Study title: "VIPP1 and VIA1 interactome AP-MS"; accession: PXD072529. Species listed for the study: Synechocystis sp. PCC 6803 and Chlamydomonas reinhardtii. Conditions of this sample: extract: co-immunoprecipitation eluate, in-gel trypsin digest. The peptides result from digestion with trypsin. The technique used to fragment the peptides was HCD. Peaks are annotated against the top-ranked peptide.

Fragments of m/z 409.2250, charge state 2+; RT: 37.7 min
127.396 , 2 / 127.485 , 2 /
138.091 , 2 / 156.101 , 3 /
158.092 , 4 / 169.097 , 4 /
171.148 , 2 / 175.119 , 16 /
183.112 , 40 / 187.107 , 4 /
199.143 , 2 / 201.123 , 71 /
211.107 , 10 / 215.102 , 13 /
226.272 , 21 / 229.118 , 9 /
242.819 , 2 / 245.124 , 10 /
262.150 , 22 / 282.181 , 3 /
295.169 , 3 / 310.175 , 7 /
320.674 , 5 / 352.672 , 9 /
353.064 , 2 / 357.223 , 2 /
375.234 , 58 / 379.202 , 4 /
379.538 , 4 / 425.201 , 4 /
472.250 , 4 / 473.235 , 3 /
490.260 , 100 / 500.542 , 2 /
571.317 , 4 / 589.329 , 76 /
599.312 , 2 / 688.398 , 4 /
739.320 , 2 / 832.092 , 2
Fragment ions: 175.119 y1+ +R, 262.150 y2+ +S, 375.234 y3+ +I, 490.260 y4+ +D, 589.329 y5+ +V, 295.169 y5++, 688.398 y6+ +V, 229.118 b2+ +EV, 158.092 y1-NH3+, 245.124 y2-NH3+, 357.223 y3-H2O+, 472.250 y4-H2O+, 473.235 y4-NH3+, 571.317 y5-H2O+, 211.107 b2-H2O+, 310.175 b3-H2O+, 425.201 b4-H2O+, 201.123 a2+, 171.148 int VV-CO, 187.107 int VD-CO, 199.143 int VV, 215.102 int VD
Ranked matches:
* EVVDISR (confidence 0.99)
PTMs: none; Molecular formula: C34H60N10O13; Calculated mass: 816.4341 Da; Precursor mass error: +1.6 ppm; Cleavages seen: 6 of 6; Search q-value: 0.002; Order not fixed by the main ion series: none